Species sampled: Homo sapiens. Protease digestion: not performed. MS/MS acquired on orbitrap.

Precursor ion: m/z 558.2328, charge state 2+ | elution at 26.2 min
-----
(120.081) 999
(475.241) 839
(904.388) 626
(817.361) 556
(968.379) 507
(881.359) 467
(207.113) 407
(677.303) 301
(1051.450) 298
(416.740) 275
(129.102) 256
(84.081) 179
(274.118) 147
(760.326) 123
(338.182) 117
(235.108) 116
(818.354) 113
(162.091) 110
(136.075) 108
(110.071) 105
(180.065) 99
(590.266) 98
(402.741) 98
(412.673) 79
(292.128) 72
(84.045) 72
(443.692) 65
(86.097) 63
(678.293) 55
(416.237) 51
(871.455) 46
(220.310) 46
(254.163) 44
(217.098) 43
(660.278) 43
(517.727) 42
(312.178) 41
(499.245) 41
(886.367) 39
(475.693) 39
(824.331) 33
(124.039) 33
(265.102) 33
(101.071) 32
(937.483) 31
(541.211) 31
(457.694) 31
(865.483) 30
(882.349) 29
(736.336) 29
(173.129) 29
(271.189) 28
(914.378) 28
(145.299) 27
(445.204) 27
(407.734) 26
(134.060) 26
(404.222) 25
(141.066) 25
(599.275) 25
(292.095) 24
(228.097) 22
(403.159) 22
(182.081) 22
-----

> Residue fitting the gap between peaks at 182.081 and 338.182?
The distance between the peaks is 156.101, which fits the residue mass of arginine (R), 156.101.

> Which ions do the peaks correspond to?
| m/z | ion |
|---|---|
| 182.081 | y1 +Y |
| 338.182 | y2 +R |
| 475.241 | y3 +H |
| 590.266 | y4 +D |
| 677.303 | y5 +S |
| 824.331 | y6 +M[+15.9949] |
| 412.673 | y6++ |
| 881.359 | y7 +G |
| 968.379 | y8 +S |
| 235.108 | b2 +FS |
| 292.128 | b3 +G |
| 660.278 | y5-NH3 |
| 817.361 | y7-CH4SO |
| 904.388 | y8-CH4SO |
| 475.693 | y8-H2O++ |
| 217.098 | b2-H2O |
| 274.118 | b3-H2O |
| 207.113 | a2 |
| 292.095 | int. SGM[+15.9949] |
| 110.071 | Imm-H |
| 120.081 | Imm-F |
| 136.075 | Imm-Y |

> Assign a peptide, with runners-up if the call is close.
FSGM[+15.9949]SDHRY
Assignment confidence: confident, 99%

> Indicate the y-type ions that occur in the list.
y1, y2, y3, y4, y5, y6, y7 and y8.